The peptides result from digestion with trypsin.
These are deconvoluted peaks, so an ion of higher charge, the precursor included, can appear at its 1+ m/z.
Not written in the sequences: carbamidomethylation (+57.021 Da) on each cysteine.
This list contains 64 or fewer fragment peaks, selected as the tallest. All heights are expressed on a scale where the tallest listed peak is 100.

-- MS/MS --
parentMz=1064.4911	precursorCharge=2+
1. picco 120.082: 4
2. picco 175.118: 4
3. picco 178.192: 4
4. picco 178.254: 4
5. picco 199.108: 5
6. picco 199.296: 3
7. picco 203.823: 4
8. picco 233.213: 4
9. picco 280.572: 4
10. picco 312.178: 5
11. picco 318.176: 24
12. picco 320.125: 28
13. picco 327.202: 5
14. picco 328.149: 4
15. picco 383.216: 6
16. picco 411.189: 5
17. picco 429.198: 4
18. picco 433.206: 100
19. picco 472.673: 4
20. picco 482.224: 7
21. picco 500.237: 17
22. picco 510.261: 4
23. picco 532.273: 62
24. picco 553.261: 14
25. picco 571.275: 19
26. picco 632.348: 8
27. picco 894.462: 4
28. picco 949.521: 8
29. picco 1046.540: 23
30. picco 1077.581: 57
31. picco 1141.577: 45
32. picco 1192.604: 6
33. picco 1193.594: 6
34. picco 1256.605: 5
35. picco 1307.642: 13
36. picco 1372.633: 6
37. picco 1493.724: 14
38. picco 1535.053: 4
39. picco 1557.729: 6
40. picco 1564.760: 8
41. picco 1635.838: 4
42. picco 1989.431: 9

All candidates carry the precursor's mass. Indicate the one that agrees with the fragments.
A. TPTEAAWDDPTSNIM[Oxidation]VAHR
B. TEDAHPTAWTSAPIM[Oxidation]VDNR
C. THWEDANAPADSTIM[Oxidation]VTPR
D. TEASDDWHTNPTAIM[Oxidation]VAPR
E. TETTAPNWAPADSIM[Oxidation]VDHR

Chosen: A (TPTEAAWDDPTSNIM[Oxidation]VAHR). Matched b and y fragment ions: 10 for A, 1 for B, 1 for C, 1 for D and 2 for E.

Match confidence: 0.99
Identified fragments:
| m/z | ion |
|---|---|
| 175.118 | y1 |
| 312.178 | y2 |
| 383.216 | y3 |
| 1141.577 | y10 |
| 1256.605 | y11 |
| 1557.729 | y13 |
| 199.108 | b2 |
| 429.198 | b4 |
| 500.237 | b5 |
| 571.275 | b6 |
| 1077.581 | y10-64 |
| 1192.604 | y11-64 |
| 1307.642 | y12-64 |
| 1493.724 | y13-64 |
| 1564.760 | y14-64 |
| 411.189 | b4-18 |
| 482.224 | b5-18 |
| 553.261 | b6-18 |
| 328.149 | int. PTE |